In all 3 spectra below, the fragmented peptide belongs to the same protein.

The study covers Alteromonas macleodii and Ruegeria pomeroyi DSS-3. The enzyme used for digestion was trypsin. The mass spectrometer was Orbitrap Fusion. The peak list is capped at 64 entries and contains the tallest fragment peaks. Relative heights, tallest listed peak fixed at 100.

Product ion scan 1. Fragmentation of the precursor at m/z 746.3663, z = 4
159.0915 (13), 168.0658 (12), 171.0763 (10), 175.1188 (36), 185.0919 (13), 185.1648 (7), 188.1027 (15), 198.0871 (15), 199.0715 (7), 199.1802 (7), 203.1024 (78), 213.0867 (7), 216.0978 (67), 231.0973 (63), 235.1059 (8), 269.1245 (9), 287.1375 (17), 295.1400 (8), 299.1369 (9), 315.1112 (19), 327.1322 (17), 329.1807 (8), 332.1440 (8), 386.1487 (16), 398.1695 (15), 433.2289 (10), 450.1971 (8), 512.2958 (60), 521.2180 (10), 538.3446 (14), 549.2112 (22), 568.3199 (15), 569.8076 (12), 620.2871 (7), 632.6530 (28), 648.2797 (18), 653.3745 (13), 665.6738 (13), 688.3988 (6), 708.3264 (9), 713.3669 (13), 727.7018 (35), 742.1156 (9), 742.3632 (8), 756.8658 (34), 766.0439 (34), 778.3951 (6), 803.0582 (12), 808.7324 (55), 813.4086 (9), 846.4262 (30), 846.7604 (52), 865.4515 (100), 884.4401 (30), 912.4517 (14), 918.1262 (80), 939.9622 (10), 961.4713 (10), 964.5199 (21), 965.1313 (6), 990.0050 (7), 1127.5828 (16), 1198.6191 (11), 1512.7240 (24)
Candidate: TETNLQDWVGRQESAEDWLRPQPAR
P(correct): 0.99
Peak labels: 159.09 [imm W], 175.12 [y_1], 203.10 [a_2], 213.09 [b_2-H2O], 231.10 [b_2], 329.18 [int(TNL)], 332.14 [b_3], 512.30 [y_8 2+], 568.32 [y_5], 569.81 [y_9 2+], 632.65 [y_16 3+], 665.67 [y_17 3+], 713.37 [y_12 2+], 727.70 [y_18 3+], 742.12 [p-NH3 4+], 742.36 [p-NH3 4+ isotope], 766.04 [y_19 3+], 808.73 [y_20 3+], 846.43 [y_21 3+], 846.76 [y_21 3+ isotope], 884.44 [y_22 3+], 918.13 [y_23 3+], 939.96 [y_16-NH3 2+]
Further peaks fit a co-eluting peptide: NTAYYIPGC(cam)AYVPDDLLHR [z=3] - 216.10 [b_2], 287.14 [b_3], 450.20 [b_4], 538.34 [y_4], 653.37 [y_5], 865.45 [y_7], 964.52 [y_8], 1127.58 [y_9], 1198.62 [y_10], 1512.72 [y_13]

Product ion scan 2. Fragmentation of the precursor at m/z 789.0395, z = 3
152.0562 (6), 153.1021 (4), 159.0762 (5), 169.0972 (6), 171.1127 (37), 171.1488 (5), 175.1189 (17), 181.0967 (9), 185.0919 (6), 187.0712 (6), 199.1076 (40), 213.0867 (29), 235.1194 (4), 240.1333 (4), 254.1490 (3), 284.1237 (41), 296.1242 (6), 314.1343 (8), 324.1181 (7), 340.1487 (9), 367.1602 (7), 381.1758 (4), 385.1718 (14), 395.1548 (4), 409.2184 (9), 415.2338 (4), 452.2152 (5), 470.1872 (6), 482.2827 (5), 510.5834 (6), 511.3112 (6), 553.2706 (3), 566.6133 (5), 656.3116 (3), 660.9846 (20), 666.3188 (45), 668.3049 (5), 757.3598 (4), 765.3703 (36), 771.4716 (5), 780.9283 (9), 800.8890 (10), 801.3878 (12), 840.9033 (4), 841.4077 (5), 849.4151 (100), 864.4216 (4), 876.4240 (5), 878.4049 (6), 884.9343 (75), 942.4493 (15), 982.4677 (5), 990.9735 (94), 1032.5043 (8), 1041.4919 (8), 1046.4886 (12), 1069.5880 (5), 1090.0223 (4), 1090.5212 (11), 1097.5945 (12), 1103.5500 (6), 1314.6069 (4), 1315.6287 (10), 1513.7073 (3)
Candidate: ADPTPDAPAPTPERAPDGAEFSR
P(correct): 0.99
Peak labels: 159.08 [a_2], 169.10 [int(AP)], 171.11 [int(PT-CO)], 175.12 [y_1], 181.10 [int(PT-H2O)], 185.09 [int(DP-CO)], 187.07 [b_2], 199.11 [int(PT)], 213.09 [int(DP)], 240.13 [int(APA)], 284.12 [b_3], 296.12 [int(DPT-H2O)], 314.13 [int(DPT)], 367.16 [b_4-H2O], 381.18 [int(PDAP)], 385.17 [b_4], 409.22 [y_3], 452.22 [int(PDAPA)], 470.19 [int(PDGAE)], 553.27 [y_10 2+], 666.32 [y_6], 765.37 [y_14 2+], 800.89 [y_15 2+], 801.39 [y_15 2+ isotope], 840.90 [y_16-NH3 2+], 841.41 [y_16-NH3 2+ isotope], 849.42 [y_16 2+], 876.42 [y_17-NH3 2+], 878.40 [y_8], 884.93 [y_17 2+], 942.45 [y_18 2+], 982.47 [y_19-NH3 2+], 990.97 [y_19 2+], 1041.49 [y_20 2+], 1090.02 [y_21 2+], 1090.52 [y_21 2+ isotope], 1314.61 [y_12-NH3]

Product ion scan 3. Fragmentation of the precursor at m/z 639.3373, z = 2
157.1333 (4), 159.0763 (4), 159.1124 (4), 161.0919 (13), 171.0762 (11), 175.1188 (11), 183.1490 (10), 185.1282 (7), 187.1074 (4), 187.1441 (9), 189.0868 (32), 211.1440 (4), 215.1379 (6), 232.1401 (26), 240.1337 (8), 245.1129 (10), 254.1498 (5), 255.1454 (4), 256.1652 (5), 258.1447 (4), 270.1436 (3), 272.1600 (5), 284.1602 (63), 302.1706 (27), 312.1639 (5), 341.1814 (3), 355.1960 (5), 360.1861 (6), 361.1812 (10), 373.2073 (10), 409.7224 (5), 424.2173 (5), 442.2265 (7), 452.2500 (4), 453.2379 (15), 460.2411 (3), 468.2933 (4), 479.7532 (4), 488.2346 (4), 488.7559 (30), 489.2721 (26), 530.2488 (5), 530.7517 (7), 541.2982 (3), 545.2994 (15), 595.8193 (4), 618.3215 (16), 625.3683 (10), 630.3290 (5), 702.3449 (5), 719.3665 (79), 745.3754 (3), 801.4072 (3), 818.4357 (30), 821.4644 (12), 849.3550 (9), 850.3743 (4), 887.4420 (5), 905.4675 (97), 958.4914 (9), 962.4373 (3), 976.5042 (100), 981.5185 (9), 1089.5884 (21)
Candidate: STIASVTEKEGR
P(correct): 0.99
Peak labels: 157.13 [int(IA-CO)], 159.08 [int(AS)], 159.11 [int(SV-CO)], 161.09 [a_2], 171.08 [b_2-H2O], 175.12 [y_1], 185.13 [int(IA)], 187.11 [int(SV)], 187.14 [int(TI-CO)], 189.09 [b_2], 215.14 [int(TI)], 232.14 [y_2], 240.13 [int(EK-H2O)], 254.15 [int(IAS-H2O)], 258.14 [int(EK)], 272.16 [int(IAS)], 284.16 [b_3-H2O], 302.17 [b_3], 355.20 [b_4-H2O], 360.19 [y_6 2+], 361.18 [y_3], 373.21 [b_4], 409.72 [y_7 2+], 442.23 [b_5-H2O], 453.24 [y_8 2+], 460.24 [b_5], 479.75 [y_9-H2O 2+], 488.23 [int(TEKE)], 488.76 [y_9 2+], 489.27 [y_4], 541.30 [b_6-H2O], 545.30 [y_10 2+], 595.82 [y_11 2+], 618.32 [y_5], 630.33 [p-H2O 2+], 702.34 [y_6-NH3], 719.37 [y_6], 801.41 [y_7-NH3], 818.44 [y_7], 905.47 [y_8], 958.49 [y_9-H2O], 976.50 [y_9], 1089.59 [y_10]

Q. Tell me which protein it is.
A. FAS1-like dehydratase domain-containing protein (SPO1598, Q5LT16, Ruegeria pomeroyi).

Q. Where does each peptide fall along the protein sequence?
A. TETNLQDWVGRQESAEDWLRPQPAR (2-26), STIASVTEKEGR (105-116), ADPTPDAPAPTPERAPDGAEFSR (147-169).

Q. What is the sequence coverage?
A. Coverage 22% (60/277 residues).